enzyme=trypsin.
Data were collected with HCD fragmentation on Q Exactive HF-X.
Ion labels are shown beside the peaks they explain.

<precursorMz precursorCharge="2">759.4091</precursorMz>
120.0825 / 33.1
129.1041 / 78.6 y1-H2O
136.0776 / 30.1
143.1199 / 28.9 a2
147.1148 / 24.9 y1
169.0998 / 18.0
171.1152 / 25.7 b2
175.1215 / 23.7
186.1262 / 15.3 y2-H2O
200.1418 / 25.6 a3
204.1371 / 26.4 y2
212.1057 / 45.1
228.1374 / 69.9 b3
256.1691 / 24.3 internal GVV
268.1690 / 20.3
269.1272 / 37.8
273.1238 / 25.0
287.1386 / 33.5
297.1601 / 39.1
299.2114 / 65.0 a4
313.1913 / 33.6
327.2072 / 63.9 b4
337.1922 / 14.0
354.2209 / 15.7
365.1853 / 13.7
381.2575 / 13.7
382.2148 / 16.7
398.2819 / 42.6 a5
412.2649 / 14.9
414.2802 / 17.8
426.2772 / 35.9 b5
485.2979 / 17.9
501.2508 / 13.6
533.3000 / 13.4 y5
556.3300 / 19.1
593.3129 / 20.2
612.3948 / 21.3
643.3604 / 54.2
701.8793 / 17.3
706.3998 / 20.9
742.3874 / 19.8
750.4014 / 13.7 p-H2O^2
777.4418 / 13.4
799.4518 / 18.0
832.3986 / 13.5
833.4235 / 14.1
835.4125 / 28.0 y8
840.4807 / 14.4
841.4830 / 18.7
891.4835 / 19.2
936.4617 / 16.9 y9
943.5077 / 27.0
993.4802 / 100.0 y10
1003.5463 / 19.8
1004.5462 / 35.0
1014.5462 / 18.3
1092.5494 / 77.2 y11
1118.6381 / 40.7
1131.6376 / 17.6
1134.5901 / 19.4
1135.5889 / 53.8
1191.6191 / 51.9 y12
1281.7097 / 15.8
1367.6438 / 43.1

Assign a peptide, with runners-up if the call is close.
GIGVVVGTGMNTEVGK (confidence 0.90)

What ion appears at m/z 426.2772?
That peak, m/z 426.2772, is b5: the first 5 residues (GIGVV), charge 1+.